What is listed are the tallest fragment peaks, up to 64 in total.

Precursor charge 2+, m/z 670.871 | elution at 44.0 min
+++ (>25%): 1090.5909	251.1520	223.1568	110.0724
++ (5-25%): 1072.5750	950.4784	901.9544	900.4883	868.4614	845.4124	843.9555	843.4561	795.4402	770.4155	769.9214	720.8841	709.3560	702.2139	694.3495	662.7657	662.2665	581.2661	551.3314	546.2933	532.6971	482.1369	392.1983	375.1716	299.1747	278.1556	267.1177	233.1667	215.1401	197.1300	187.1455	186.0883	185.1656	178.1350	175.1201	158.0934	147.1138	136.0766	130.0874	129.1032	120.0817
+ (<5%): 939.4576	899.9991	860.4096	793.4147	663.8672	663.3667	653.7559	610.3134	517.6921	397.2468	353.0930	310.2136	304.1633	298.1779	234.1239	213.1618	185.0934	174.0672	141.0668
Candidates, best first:
  HLPSLVLSDTMK (0.99)
Modified residues: none | Molecular formula: C59H101N15O18S | Share of listed intensity explained: 54% | Species: Homo sapiens | Order taken from the database: H1-L2, P3-L5, S8-T10
Identified fragments: 147.11 -> y1, 278.16 -> y2, 581.27 -> y5, 694.35 -> y6, 793.41 -> y7, 1090.59 -> y10, 251.15 -> b2, 129.10 -> y1-18, 130.09 -> y1-17, 1072.58 -> y10-18, 223.16 -> a2, 185.09 -> int(PS), 185.17 -> int(LV-28), 213.16 -> int(LV), 298.18 -> int(LPS), 397.25 -> int(PSLV), 110.07 -> Imm-H

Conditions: The analysed material came from Homo sapiens. Ion dissociation was performed by HCD.